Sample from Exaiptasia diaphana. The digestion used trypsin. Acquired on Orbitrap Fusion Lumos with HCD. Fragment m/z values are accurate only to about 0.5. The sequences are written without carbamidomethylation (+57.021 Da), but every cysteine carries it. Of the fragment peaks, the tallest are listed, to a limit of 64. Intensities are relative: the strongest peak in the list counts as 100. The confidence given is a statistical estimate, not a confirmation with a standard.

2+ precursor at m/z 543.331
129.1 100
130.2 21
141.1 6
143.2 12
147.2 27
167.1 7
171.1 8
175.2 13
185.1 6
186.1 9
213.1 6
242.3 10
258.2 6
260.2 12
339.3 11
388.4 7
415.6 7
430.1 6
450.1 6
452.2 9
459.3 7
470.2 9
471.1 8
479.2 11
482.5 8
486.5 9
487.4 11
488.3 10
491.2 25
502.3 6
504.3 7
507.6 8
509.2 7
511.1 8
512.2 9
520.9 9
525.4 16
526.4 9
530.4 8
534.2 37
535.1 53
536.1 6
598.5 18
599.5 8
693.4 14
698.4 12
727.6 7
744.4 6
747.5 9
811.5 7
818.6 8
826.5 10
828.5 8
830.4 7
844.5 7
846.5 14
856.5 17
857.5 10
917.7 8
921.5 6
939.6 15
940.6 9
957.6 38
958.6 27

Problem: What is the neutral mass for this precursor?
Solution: 1084.647 Da. Working: subtract the proton mass 1.00728 from the m/z, then multiply by 2.

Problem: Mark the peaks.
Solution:
y(1)-18: 129.1
y(8): 957.6
precursor-18(2+): 534.2
y(1): 147.2
y(8) 13C: 958.6
y(5): 598.5
y(7): 856.5
b(8): 939.6
b(6): 698.4
y(2): 260.2
y(8)(2+): 479.2
y(7) 13C: 857.5
b(7): 826.5
y(2)-18: 242.3
y(5) 13C: 599.5
y(6): 727.6
y(3): 388.4
b(8)-18: 921.5
b(2)-17: 213.1

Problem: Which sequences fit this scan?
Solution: KTEEPLKLK (0.99)

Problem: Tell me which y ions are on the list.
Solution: y1, y2, y3, y5, y6, y7 and y8.

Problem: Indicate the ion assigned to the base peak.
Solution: The peak at m/z 129.1 is the ion y(1)-18, which here means the last residue (K), charge 1+ after loss of water.

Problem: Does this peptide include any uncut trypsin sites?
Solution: 2, C-terminal to K1 and K7.